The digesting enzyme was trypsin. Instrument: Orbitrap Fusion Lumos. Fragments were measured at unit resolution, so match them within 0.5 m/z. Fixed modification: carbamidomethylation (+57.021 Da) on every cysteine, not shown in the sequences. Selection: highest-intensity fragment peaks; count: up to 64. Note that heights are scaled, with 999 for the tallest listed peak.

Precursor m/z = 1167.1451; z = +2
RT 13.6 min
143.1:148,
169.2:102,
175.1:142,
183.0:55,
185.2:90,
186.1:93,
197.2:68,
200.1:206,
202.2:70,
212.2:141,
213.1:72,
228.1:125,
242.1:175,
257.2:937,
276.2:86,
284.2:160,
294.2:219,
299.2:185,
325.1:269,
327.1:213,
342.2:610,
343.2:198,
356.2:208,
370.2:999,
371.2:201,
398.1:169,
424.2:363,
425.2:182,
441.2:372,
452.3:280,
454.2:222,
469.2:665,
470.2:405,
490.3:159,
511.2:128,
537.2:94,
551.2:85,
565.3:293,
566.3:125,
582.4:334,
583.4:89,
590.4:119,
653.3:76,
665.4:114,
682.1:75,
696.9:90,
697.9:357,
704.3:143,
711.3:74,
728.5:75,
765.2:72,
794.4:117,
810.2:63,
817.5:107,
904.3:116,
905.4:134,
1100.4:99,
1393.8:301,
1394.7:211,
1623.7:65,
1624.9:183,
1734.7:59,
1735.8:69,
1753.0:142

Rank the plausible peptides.
AANIVIQTEPPVPVSINSNITR
Chance of being right: 99%

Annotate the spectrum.
370.2 is b4, 257.2 is b3, 469.2 is b5, 342.2 is a4, 441.2 is a5, 582.4 is b6, 1393.8 is y13, 565.3 is b6-17, 452.3 is b5-17, 1394.7 is y13+i, 143.1 is b2, 704.3 is y6, 175.1 is y1, 566.3 is b6-17+i, 590.4 is y5, 794.4 is b8-17, 817.5 is y7, 583.4 is b6+i, 276.2 is y2

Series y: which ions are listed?
y1, y2, y5, y6, y7 and y13.

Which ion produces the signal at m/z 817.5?
Identity of m/z 817.5: y7 - the last 7 residues (INSNITR), charge 1+.